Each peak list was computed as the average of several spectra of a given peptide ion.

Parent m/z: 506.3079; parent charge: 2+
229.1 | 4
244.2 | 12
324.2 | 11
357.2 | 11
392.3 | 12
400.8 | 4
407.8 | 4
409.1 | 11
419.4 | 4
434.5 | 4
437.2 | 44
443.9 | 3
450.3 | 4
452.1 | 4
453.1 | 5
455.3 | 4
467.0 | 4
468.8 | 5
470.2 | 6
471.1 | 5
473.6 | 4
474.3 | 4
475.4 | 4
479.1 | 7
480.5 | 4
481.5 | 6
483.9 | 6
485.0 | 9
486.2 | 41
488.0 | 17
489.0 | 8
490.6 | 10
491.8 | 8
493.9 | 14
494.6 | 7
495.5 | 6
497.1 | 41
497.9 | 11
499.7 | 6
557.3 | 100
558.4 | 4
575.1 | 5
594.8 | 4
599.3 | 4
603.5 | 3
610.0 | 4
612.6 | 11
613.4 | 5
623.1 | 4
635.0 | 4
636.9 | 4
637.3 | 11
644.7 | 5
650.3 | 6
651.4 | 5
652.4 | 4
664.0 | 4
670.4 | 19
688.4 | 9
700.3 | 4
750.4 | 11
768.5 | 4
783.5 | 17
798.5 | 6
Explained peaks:
y2: 244.2
y3: 357.2
y4: 486.2
y5: 557.3
y6: 670.4
y7: 783.5
y7²⁺: 392.3
b2: 229.1
b4: 455.3
b7: 768.5
b3-H2O: 324.2
b4-H2O: 437.2
b6-H2O: 637.3
b7-H2O: 750.4
precursor-H2O²⁺: 497.1
y5 M+1: 558.4
Assignment: EVLLAEIPK (0.99)
PTMs: none; Backbone bonds with an ion: 6 of 8; Taxon: Schizosaccharomyces pombe; Stretches of unproven order: E1-V2, P8-K9

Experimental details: Sample origin: Schizosaccharomyces pombe. Fragmentation | CID. Expect fragment mass errors of up to 0.5 m/z.